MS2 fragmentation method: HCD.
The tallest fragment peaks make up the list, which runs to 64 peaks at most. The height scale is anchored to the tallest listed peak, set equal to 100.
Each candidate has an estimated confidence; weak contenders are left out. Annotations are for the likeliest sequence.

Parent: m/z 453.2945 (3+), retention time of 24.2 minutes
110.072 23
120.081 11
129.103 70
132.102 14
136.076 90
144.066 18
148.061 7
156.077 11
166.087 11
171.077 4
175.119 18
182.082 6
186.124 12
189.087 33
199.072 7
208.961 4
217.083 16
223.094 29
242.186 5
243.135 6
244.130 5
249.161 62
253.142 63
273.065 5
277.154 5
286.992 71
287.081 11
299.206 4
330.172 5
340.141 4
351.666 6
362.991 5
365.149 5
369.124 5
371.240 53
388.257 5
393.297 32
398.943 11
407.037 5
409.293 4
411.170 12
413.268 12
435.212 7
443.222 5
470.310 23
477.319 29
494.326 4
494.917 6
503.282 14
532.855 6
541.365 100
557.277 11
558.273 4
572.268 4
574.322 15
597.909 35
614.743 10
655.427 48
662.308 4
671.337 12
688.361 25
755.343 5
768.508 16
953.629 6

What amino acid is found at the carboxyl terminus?
Arginine (R)

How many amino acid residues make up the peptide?
It has 12 residues.

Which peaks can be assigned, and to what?
175.12  y1
371.24  y3
186.12  y3^2
470.31  y4
655.43  y6
768.51  y7
953.63  y9
477.32  y9^2
541.37  y10^2
597.91  y11^2
398.94  y11^3
277.15  b2
494.33  b9^2
532.86  y10-NH3^2
249.16  a2
242.19  internal-LK
299.21  internal-LKG
136.08  imm(Y)

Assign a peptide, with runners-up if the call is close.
{"YLKGKIGKVPVR": "99%"}